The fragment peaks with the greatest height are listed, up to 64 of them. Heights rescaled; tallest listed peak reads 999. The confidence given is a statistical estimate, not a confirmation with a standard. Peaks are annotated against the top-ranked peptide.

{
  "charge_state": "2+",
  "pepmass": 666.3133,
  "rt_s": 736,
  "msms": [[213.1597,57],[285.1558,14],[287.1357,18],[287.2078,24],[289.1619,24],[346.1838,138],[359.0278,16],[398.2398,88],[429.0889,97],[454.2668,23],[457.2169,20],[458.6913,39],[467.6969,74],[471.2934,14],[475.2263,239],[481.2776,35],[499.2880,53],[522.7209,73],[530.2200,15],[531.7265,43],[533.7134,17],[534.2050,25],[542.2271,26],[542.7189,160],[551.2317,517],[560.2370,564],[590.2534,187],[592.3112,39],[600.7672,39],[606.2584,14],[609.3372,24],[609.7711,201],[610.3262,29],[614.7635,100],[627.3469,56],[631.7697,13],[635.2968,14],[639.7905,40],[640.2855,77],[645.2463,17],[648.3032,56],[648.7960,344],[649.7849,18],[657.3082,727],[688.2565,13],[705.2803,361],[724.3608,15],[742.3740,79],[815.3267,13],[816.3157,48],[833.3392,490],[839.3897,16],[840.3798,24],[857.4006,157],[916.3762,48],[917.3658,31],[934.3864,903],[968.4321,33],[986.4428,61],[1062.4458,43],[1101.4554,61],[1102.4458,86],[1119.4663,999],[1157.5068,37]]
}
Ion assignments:
289.1619 → y2+
346.1838 → y3+
475.2263 → y4+
590.2534 → y5+
705.2803 → y6+
833.3392 → y7+
934.3864 → y8+
467.6969 → y8++
1062.4458 → y9+
531.7265 → y9++
1119.4663 → y10+
560.2370 → y10++
609.7711 → y11++
213.1597 → b2+
398.2398 → b4+
499.2880 → b5+
627.3469 → b6+
742.3740 → b7+
857.4006 → b8+
986.4428 → b9+
1157.5068 → b11+
457.2169 → y4-H2O+
688.2565 → y6-NH3+
815.3267 → y7-H2O+
816.3157 → y7-NH3+
916.3762 → y8-H2O+
917.3658 → y8-NH3+
458.6913 → y8-H2O++
522.7209 → y9-H2O++
1101.4554 → y10-H2O+
1102.4458 → y10-NH3+
551.2317 → y10-H2O++
600.7672 → y11-H2O++
481.2776 → b5-H2O+
609.3372 → b6-H2O+
610.3262 → b6-NH3+
724.3608 → b7-H2O+
839.3897 → b8-H2O+
840.3798 → b8-NH3+
968.4321 → b9-H2O+
471.2934 → a5+
657.3082 → prec-H2O++
285.1558 → VGQ internal
287.1357 → GQT internal
ID: LVGQTQDDEGNR [confident]
Formula: C52H86N18O23; Mass error: +0.5 ppm; Explained intensity: 86%; Bond coverage: 11 of 11; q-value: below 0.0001; Source protein: Probable glycine dehydrogenase (decarboxylating) subunit 1 (gcvPA, P64217); Residues: 296-307; Residues whose order the peaks leave open: none

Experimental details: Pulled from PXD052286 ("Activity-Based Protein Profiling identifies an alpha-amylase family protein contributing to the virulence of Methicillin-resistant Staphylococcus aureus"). In terms of species, the sample is from Staphylococcus aureus. Recorded for this sample: strain: USA300 JE2; material: cells; medium: tryptic soy agar with 100 mM MgCl2; time: 24 h growth; extract: streptavidin enrichment of probe-labelled proteins. Peptides were produced with trypsin as the protease. Instrument: LTQ Orbitrap (fragmentation by CID).